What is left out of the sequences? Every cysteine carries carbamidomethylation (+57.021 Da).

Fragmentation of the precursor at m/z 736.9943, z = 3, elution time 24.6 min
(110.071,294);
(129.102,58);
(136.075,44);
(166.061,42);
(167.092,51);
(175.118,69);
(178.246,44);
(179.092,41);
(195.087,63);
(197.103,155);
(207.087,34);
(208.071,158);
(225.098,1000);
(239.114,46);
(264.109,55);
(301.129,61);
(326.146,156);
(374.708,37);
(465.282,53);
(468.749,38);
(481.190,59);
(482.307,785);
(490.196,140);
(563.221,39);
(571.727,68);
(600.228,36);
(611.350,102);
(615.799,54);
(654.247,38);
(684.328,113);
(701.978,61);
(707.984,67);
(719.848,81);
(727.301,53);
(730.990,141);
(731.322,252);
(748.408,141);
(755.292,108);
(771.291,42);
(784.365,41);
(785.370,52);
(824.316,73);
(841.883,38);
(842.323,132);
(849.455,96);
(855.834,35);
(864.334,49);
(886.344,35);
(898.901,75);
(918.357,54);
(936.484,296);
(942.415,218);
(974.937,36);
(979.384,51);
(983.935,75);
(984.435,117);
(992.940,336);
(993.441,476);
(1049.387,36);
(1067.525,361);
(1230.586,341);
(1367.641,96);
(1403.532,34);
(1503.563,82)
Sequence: SHTSNDEAHYMSTHEPPIR
Probability correct: 0.99
Modified residues: none; Precursor mass error: -2.0 ppm; Source protein: Phenylalanine--tRNA ligase alpha subunit (pheS, A0A2M8TQ01); Position in protein: 172-190; Organism: Prevotella intermedia; Order taken from the database: P16-I18
Marked peaks:
110.07	Imm-H
136.08	Imm-Y
175.12	y1
197.10	a2
207.09	b2-H2O
225.10	b2
239.11	HT internal
301.13	HY internal
326.15	b3
374.71	y6²⁺
465.28	y4-NH3
468.75	y8²⁺
481.19	b9-H2O²⁺
482.31	y4
490.20	b9²⁺
563.22	b10-NH3²⁺
571.73	b10²⁺
611.35	y5
615.80	y10²⁺
684.33	y11²⁺
707.98	y18³⁺
719.85	y12²⁺
730.99	precursor-H2O³⁺
731.32	precursor-NH3³⁺
748.41	y6
771.29	b7
784.37	y13²⁺
824.32	b8-H2O
841.88	y14²⁺
842.32	b8
849.46	y7
855.83	b15-NH3²⁺
864.33	b15²⁺
898.90	y15²⁺
936.48	y8
942.42	y16²⁺
979.38	b9
983.94	y17-H2O²⁺
984.44	y17-NH3²⁺
992.94	y17²⁺
993.44	y17²⁺+i
1067.53	y9
1230.59	y10
1367.64	y11

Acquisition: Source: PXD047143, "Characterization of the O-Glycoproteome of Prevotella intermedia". Derived from Prevotella intermedia ATCC 25611 = DSM 20706. Recorded for this sample: strain: ATCC 25611. Peptides were generated by digestion with trypsin. What were the spectra measured on? Orbitrap Fusion Lumos.